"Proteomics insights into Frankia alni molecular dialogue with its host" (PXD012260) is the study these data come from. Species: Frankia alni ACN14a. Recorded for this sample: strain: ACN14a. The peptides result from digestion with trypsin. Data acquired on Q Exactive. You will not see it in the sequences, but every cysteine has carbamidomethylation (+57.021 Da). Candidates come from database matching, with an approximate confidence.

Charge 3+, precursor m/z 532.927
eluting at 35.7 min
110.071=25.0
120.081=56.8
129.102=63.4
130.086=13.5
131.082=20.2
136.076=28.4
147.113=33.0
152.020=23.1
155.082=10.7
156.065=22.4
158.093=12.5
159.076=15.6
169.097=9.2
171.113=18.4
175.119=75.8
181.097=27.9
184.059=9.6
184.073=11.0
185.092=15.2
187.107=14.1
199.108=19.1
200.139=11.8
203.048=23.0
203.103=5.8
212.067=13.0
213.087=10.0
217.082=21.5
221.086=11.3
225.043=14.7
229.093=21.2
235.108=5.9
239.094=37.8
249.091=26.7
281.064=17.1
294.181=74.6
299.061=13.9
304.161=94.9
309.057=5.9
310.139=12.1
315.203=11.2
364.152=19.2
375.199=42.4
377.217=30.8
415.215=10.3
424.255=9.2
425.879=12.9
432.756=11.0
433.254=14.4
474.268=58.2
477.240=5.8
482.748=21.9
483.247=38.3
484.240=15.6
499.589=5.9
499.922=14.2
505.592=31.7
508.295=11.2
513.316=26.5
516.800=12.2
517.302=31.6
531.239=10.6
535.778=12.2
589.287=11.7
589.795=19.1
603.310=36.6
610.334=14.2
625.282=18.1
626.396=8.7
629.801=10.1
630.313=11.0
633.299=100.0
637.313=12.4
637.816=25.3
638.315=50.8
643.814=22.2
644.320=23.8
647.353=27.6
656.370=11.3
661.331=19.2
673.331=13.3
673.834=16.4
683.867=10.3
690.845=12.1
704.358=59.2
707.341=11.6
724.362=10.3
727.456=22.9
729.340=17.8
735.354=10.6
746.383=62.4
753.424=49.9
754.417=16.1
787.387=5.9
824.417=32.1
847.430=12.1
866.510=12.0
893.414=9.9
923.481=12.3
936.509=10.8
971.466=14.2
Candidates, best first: {"VRDFDLM(+15.99)TEVAER": "99%"}
Matched intensity: 27%
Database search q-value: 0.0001
Source protein: Two-component regulator (FRAAL6413, Q0RBZ4)
Residues: 157-169
Organism: Frankia alni
Precursor neutral mass: 1595.759 Da
What each peak is:
ion	m/z
b2-17^2	120.081
y1-17	158.093
y1	175.119
y2	304.161
y3	375.199
y4	474.268
y5	603.310
b5	633.299
y6	704.358
b6	746.383
b7	893.414